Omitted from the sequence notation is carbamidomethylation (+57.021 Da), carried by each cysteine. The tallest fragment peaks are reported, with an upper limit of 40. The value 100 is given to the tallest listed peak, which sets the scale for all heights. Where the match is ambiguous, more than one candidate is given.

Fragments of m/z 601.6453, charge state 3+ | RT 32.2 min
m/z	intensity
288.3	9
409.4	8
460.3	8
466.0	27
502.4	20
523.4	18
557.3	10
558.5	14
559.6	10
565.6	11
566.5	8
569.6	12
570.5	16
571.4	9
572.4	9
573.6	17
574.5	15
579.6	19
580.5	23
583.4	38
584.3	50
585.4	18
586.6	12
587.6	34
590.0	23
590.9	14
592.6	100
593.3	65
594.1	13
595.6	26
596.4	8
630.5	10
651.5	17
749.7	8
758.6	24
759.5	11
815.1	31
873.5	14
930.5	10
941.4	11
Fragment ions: {"y2": 288.3, "y4": 502.4, "y5": 630.5, "y7": 873.5, "b4": 592.6, "b6(2+)": 409.4, "b7": 930.5, "b7(2+)": 466.0, "b8(2+)": 523.4, "b9(2+)": 587.6, "b10(2+)": 651.5, "b13(2+)": 815.1, "b12-18(2+)": 749.7, "y6 or b12(2+)": 758.6}
Suggested sequence: YHYQPQLDQQTLIR (very strong, 99%)
Mods: none
Formula: C81H123N23O24
Precursor error: +1.6 ppm

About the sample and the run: Synthetic tryptic peptides representing human proteins were made in pools of about 1,000 peptides and measured by LC-MS/MS. Runs differ by peptide pool and by fragmentation method (HCD, CID, ETD, EThCD), to build a spectral library for deep-learning spectrum prediction. Experimental condition: run type: standard; material: synthetic tryptic peptide pool. Setup: Orbitrap Fusion ETD, CID. The fragment scans are low resolution (about ±0.5 m/z). The sample consists of synthetic peptides.